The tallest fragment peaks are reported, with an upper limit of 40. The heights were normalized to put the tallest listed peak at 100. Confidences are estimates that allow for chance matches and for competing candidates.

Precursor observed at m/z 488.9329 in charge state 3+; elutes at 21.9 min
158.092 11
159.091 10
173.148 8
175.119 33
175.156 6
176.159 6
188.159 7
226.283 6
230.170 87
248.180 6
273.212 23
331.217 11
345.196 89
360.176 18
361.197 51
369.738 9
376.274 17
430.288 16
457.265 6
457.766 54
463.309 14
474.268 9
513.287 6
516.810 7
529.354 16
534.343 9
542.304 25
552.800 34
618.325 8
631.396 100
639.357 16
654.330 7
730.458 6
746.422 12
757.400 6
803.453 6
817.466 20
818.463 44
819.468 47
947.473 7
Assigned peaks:
- y1 +R, 175.12
- y2 +W, 361.20
- b6^2, 552.80
- y1-NH3, 158.09
- imm(W), 159.09
- tag ion, 230.17
Ranking:
#1 [TMT6plex]-K[TMT6plex]SGEEDWR | 90%
Molecular formula: C58[13C]8H103N15[15N]2O20; Monoisotopic mass: 1463.7774 Da; Mass error: -0.4 ppm; Matched intensity: 26%; Bond coverage: 2 of 7; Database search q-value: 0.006; Residues whose order the peaks leave open: K1-D6

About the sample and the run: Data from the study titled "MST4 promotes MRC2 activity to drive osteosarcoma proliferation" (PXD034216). Sample origin: Homo sapiens. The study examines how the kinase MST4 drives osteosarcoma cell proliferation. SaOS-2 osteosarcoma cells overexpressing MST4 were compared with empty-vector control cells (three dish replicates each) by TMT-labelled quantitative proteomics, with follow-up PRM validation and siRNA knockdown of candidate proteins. The sample: strain: SaOS-2; material: osteosarcoma cells; tmt mix: MST4 overexpression and empty vector control, three replicates each. The peptides result from digestion with trypsin. MS instrument: Orbitrap Fusion | fragmentation: HCD.